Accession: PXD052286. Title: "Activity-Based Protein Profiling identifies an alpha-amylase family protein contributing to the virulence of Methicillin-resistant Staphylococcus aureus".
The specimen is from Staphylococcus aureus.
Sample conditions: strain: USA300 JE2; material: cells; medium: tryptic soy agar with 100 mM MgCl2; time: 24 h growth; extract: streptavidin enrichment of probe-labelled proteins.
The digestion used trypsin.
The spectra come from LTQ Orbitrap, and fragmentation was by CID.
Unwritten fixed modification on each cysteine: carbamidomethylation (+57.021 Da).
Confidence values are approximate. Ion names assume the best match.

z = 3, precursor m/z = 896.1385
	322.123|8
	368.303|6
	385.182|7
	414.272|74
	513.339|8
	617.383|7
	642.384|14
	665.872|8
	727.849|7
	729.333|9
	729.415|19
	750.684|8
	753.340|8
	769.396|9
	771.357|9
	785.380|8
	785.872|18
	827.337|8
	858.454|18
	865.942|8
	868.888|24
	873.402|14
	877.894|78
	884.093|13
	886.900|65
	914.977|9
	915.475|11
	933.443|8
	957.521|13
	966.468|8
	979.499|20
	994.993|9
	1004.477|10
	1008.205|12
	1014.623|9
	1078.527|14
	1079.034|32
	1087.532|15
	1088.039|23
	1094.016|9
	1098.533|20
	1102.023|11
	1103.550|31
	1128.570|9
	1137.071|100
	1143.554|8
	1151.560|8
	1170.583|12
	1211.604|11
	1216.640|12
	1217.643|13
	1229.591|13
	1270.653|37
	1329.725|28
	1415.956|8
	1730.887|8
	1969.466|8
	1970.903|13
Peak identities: 414.272 -> y4 | 513.339 -> y5 | 642.384 -> y6 | 729.415 -> y7 | 858.454 -> y8 | 933.443 -> b8 | 957.521 -> y9 | 1004.477 -> b9 | 1103.550 -> b10 | 1216.640 -> b11 | 1217.643 -> b11+i | 1270.653 -> y24-H2O^2 | 1329.725 -> b12
Best hit: QFIGNEPFAVLLGDDIVESEVPAVK
Certainty: 0.90
Close rivals: n/a
Chemical formula: C123H192N28O39 | Precursor error: +1.3 ppm | Bond coverage: 11 of 24 | Protein match: UTP--glucose-1-phosphate uridylyltransferase (gtaB, Q99RD4) | Position in protein: 119-143 | Species: Staphylococcus aureus | Residues the ladder does not order: Q1-F8, G13-I16, P22-K25